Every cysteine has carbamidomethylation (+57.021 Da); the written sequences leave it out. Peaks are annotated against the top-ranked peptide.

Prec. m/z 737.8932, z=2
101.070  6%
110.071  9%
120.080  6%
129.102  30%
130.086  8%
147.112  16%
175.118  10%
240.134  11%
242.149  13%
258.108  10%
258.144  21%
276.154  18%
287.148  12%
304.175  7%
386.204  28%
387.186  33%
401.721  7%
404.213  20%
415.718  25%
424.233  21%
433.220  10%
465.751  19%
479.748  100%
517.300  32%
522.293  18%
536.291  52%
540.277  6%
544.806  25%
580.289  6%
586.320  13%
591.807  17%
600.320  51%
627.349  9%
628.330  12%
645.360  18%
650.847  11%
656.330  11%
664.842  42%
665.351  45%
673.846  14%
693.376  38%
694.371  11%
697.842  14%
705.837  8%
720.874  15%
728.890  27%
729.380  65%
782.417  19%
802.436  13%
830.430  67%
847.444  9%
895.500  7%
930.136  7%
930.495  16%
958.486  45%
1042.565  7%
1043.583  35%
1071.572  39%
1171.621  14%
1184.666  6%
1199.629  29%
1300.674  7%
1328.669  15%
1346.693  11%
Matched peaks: b7++ (479.748) | b6 (830.430) | precursor-NH3++ (729.380) | b8++ (536.291) | b9++ (600.320) | b7 (958.486) | b10++ (664.842) | b8 (1071.572) | b5 (693.376) | a8 (1043.583) | y3-NH3 (387.186) | y4 (517.300) | y1-H2O (129.102) | b9 (1199.629) | y3-H2O (386.204) | precursor-H2O++ (728.890) | b6++ (415.718) | y2-H2O (258.144) | y3 (404.213) | y6 (782.417) | y5 (645.360) | y2 (276.154) | b9-NH3++ (591.807) | y1 (147.112) | a7 (930.495) | b10 (1328.669) | y9 (1171.621) | y9++ (586.320) | a6 (802.436) | int(QL) (242.149) | b2-NH3 (287.148) | y5-NH3 (628.330) | b10-NH3++ (656.330) | int(QE) (258.108) | b3 (433.220) | y5-H2O (627.349) | Imm-H (110.071) | y1-NH3 (130.086) | b2 (304.175) | y7 (895.500) | y8 (1042.565) | a10 (1300.674) | Imm-F (120.080) | Imm-Q (101.070) | b4 (580.289)
ID: FREFLHQLQEK
Conf.: 99%
Error: -0.7 ppm
Backbone bonds with an ion: 9 of 10
Neutral mass: 1473.772 Da
Residues whose order the peaks leave open: F1-R2

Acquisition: Sample conditions: run type: standard. Fragmentation technique: HCD. The sample consists of synthetic peptides.